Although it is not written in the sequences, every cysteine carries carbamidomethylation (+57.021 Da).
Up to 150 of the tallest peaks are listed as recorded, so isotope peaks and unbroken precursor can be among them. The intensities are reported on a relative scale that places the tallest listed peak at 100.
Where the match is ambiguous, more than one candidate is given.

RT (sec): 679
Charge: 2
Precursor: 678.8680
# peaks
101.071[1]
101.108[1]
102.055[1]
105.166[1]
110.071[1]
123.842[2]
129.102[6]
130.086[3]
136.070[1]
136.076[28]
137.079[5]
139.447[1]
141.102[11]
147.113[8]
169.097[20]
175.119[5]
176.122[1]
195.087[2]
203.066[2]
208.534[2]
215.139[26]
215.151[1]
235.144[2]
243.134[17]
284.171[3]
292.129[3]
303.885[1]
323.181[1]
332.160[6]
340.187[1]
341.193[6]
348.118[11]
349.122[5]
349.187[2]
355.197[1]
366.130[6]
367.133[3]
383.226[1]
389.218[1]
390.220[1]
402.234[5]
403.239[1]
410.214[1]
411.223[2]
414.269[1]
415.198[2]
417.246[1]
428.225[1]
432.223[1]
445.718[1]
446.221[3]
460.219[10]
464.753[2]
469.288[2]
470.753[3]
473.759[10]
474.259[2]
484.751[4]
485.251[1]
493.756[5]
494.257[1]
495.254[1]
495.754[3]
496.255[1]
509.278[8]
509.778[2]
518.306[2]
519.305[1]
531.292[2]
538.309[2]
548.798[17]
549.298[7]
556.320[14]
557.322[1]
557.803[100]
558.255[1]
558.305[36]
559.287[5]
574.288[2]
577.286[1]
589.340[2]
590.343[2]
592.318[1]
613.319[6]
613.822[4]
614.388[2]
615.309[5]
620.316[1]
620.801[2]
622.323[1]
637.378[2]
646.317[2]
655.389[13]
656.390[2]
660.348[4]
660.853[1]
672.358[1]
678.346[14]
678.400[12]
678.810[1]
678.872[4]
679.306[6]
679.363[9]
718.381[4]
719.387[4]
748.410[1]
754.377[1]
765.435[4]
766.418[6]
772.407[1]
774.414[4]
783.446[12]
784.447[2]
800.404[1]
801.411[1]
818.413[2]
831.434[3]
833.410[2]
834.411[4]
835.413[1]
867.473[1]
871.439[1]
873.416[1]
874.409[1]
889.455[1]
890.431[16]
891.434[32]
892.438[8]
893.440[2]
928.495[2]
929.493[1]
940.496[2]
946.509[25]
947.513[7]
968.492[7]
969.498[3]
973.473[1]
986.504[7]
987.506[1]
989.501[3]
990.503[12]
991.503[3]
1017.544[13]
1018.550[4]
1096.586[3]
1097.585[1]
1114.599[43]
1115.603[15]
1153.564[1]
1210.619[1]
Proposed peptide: LEPAYQVSKGHK
Match confidence: 0.99
Modified residues: none; Calculated monoisotopic mass: 1355.7197 Da; Precursor mass error: +1.3 ppm; Matched intensity: 66%; Backbone bonds with an ion: 11 of 11; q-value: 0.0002; Protein: Myosin-binding protein C, cardiac-type (MYBPC3, Q14896); Position in protein: 369-380; Neutral mass: 1355.721 Da; Residues whose order the peaks leave open: none
Peak labels: 147.11 [y1]; 284.17 [y2]; 341.19 [y3]; 469.29 [y4]; 556.32 [y5]; 655.39 [y6]; 783.45 [y7]; 946.51 [y8]; 473.76 [y8++]; 1017.54 [y9]; 509.28 [y9++]; 1114.60 [y10]; 557.80 [y10++]; 622.32 [y11++]; 243.13 [b2]; 340.19 [b3]; 411.22 [b4]; 574.29 [b5]; 1210.62 [b11]; 129.10 [y1-H2O]; 130.09 [y1-NH3]; 323.18 [y3-H2O]; 538.31 [y5-H2O]; 637.38 [y6-H2O]; 765.44 [y7-H2O]; 766.42 [y7-NH3]; 928.50 [y8-H2O]; 464.75 [y8-H2O++]; 1096.59 [y10-H2O]; 548.80 [y10-H2O++]; 613.32 [y11-H2O++]; 215.14 [a2]; 383.23 [a4]; 678.87 [precursor++]; 141.10 [internal-PA-CO]; 169.10 [internal-PA]; 195.09 [internal-GH]; 292.13 [internal-YQ]; 332.16 [internal-PAY]; 410.21 [internal-SKGH]; 460.22 [internal-PAYQ]; 559.29 [internal-PAYQV]; 646.32 [internal-PAYQVS]; 101.07 [immonium Q]; 101.11 [immonium K]; 102.06 [immonium E]; 110.07 [immonium H]; 136.08 [immonium Y]; 137.08 [immonium Y isotope]; 474.26 [y8++ isotope]; 509.78 [y9++ isotope]; 549.30 [y10-H2O++ isotope]; 557.32 [y5 isotope]; 558.31 [y10++ isotope]; 613.82 [y11-H2O++ isotope]; 656.39 [y6 isotope]; 784.45 [y7 isotope]; 929.49 [y8-H2O isotope]; 947.51 [y8 isotope]; 1018.55 [y9 isotope]; 1097.59 [y10-H2O isotope]; 1115.60 [y10 isotope]

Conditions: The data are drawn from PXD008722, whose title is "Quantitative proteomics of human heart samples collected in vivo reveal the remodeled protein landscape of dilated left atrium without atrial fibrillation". Organism of origin: Homo sapiens. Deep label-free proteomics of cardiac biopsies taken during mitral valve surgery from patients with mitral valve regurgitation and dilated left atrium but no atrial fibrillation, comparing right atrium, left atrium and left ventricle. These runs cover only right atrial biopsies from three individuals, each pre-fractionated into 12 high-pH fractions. Sample details: material: right atrium biopsy; clinical group: mitral valve regurgitation; fraction: 6. The protease used was trypsin. Spectra were acquired by HCD fragmentation; the instrument was Q Exactive.